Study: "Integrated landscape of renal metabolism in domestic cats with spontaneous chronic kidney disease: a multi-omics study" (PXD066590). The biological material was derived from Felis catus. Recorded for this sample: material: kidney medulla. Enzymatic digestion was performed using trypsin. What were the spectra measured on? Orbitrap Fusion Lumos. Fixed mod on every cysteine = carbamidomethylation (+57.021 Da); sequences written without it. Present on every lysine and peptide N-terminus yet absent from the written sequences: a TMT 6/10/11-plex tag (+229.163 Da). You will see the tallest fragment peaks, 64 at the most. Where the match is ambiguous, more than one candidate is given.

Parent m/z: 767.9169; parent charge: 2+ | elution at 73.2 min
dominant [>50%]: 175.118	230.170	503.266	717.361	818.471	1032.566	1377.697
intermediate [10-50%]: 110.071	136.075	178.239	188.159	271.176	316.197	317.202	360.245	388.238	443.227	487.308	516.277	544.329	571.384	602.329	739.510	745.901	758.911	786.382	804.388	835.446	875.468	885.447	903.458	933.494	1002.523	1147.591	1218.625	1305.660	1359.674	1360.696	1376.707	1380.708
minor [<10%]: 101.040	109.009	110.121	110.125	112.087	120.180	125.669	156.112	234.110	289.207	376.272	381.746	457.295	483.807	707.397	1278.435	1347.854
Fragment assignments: 112.087 [imm(R-17)] | 175.118 [y1] | 230.170 [whole tag] | 271.176 [y2-17] | 289.207 [a1] | 317.202 [b1] | 360.245 [a2] | 388.238 [b2] | 503.266 [b3] | 516.277 [y5-17] | 602.329 [b4] | 717.361 [b5] | 758.911 [precursor-18^2+] | 786.382 [b6-18] | 804.388 [b6] | 818.471 [y8] | 875.468 [a7] | 885.447 [b7-18] | 903.458 [b7] | 933.494 [y9] | 1002.523 [b8] | 1032.566 [y10] | 1147.591 [y11] | 1218.625 [y12] | 1360.696 [b12]
Best match: SADVDSVVSGTLR
Assignment confidence: 99%
Modified residues: only the fixed ones
Elemental formula: C61[13C]4H112N17[15N]O24
Calculated mass: 1533.8201 Da
Mass error: -0.6 ppm
Explained intensity: 65%
Protein: Multifunctional fusion protein (ALDH4A1, A0ABI7YPM2)
Protein positions: 326-338
Species: Felis catus